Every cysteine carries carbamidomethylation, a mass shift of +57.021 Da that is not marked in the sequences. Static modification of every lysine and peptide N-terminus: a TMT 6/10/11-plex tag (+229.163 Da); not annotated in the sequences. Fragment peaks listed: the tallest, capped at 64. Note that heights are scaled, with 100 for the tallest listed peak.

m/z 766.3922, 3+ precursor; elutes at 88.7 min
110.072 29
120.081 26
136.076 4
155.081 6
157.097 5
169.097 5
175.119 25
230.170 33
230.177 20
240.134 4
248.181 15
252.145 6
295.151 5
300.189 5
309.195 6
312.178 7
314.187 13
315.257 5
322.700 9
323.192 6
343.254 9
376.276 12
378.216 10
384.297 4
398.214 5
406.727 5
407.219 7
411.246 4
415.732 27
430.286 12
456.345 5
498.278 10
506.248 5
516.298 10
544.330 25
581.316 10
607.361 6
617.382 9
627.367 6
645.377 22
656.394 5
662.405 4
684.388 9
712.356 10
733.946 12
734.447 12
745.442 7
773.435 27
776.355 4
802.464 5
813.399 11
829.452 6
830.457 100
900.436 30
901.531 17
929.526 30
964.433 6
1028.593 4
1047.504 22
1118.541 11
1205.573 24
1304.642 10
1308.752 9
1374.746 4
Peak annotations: {"110.072": "imm H", "120.081": "imm F", "157.097": "internal-GV", "175.119": "y1", "230.170": "whole tag", "295.151": "y2-NH3", "312.178": "y2", "315.257": "a1", "343.254": "b1", "411.246": "y3", "430.286": "b2", "498.278": "y4", "544.330": "b3", "617.382": "a4", "627.367": "b4-H2O", "645.377": "b4", "712.356": "y6-CH4SO", "745.442": "a5", "773.435": "b5", "776.355": "y6", "802.464": "a6", "813.399": "y7-CH4SO", "830.457": "b6", "900.436": "y8-CH4SO", "901.531": "a7", "929.526": "b7", "964.433": "y8", "1028.593": "b8", "1047.504": "y9-CH4SO", "1118.541": "y10-CH4SO", "1205.573": "y11-CH4SO", "1304.642": "y12-CH4SO"}
Putative IDs: {"LSNTQGVVSAFSTM[Oxidation]MSVHR": "50%", "LSNTQGVVSAFSTMM[Oxidation]SVHR": "50%"}
Source protein: ATP synthase peripheral stalk subunit OSCP, mitochondrial (ATP5PO, P48047)
Residues: 118-136
Protein's organism: Homo sapiens

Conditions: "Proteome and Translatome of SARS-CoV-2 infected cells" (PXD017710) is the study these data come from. The biological source of the sample is Homo sapiens. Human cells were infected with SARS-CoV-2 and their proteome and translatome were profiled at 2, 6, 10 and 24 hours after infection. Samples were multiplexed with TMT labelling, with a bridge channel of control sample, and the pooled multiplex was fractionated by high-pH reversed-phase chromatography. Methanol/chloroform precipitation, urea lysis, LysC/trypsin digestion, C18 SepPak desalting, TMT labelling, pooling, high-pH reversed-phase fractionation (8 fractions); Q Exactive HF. Experimental condition: run type: fraction series; material: cells; fraction: 8. The peptides come from proteins digested with trypsin. Precursors were fragmented using HCD; instrument: Q Exactive HF.